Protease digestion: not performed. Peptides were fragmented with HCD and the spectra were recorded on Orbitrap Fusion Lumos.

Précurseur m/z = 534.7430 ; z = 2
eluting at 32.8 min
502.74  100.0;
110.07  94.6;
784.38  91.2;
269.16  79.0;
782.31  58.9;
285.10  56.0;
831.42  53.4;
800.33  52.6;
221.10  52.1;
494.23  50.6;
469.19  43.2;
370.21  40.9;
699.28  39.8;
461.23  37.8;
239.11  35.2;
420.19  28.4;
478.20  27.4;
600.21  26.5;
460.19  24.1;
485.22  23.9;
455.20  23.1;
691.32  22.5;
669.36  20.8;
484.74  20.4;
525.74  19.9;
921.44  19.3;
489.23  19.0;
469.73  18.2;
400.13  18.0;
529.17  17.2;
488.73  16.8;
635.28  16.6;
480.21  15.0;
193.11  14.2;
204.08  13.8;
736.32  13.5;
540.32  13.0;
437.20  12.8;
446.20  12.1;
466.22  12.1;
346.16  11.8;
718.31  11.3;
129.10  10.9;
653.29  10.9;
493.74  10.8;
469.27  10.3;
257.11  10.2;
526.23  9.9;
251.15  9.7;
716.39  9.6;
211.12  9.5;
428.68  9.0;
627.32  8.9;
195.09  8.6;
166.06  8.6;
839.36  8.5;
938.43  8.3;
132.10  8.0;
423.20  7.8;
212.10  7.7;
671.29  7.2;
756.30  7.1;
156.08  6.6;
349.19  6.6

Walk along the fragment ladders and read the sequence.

The uncharged mass of the precursor at m/z 534.7430 (2+) is 1067.471 Da.

The y series goes from the C-terminus, and its starting value is water plus a proton (19.018):
y1 132.10: +113.08 = L/I
y2 269.16: +137.06 = H
y3 370.21: +101.05 = T
y4 469.27: +99.06 = V
y5 540.32: +71.05 = A
y6 669.36: +129.04 = E
y7 784.38: +115.02 = D
y8 921.44: +137.06 = H
The last y ion falls 147.04 short of MH+, which corresponds to M(+15.99)

With a proton (1.007) as the starting point, the b ladder from the N-terminus reads:
b2 285.10: +284.09 = a gap that fits H + M(+15.99) (order open)
b3 400.13: +115.03 = D
b4 529.17: +129.04 = E
b5 600.21: +71.04 = A
b6 699.28: +99.07 = V
b7 800.33: +101.05 = T
The last b ion falls 250.14 short of MH+ minus water, which corresponds to a gap that fits H + L/I (order open)

The match is the peptide M[Oxidation]HDEAVTHL. Its calculated mass is 1067.471 Da. Telling L from I takes more than these masses.

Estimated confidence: 99%
Assignments: 110.07: imm H, 132.10: y1, 221.10: b2-64, 251.15: y2-18, 257.11: a2, 269.16: y2, 285.10: b2, 370.21: y3, 400.13: b3, 460.19: b8-18^2, 461.23: y8^2, 469.19: b8^2, 469.27: y4, 502.74: parent-64^2, 525.74: parent-18^2, 526.23: parent-17^2, 529.17: b4, 540.32: y5, 600.21: b5, 635.28: b6-64, 669.36: y6, 671.29: a6, 699.28: b6, 736.32: b7-64, 782.31: b7-18, 784.38: y7, 800.33: b7, 921.44: y8
Probably co-isolated: THDEREAVI (2+), giving 239.11: b2, 716.39: y6, 831.42: y7, 839.36: b7, 938.43: b8